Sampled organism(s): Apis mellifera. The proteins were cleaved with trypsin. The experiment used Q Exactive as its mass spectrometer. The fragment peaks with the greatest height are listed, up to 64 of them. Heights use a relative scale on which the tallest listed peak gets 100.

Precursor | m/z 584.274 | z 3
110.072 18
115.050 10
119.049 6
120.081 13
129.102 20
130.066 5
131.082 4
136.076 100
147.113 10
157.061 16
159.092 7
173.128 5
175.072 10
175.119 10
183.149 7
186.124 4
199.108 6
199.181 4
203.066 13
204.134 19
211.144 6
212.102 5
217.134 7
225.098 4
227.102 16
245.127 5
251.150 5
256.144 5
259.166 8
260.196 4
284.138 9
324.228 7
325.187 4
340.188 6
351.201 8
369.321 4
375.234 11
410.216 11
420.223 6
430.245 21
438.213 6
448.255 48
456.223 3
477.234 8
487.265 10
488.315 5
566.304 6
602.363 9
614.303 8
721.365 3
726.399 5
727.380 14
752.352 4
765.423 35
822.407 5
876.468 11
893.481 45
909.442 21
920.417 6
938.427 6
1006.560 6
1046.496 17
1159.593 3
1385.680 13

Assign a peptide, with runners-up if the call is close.
SDYPELHSTSWPFGK
Confidence in the match: 99%

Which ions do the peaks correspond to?
- y1, 147.113
- y2, 204.134
- y3, 351.201
- y4, 448.255
- y6, 721.365
- y7, 822.407
- y8, 909.442
- y9, 1046.496
- y10, 1159.593
- y12, 1385.680
- b2, 203.066
- y1-H2O, 129.102
- y2-H2O, 186.124
- y4-H2O, 430.245
- a2, 175.072
- internal-PE-CO, 199.108
- internal-PF-CO, 217.134
- internal-HS, 225.098
- internal-PE, 227.102
- internal-PF, 245.127
- internal-LH, 251.150
- internal-WP-CO, 256.144
- internal-WP, 284.138
- internal-PEL, 340.188
- H immonium, 110.072
- F immonium, 120.081
- Y immonium, 136.076
- W immonium, 159.092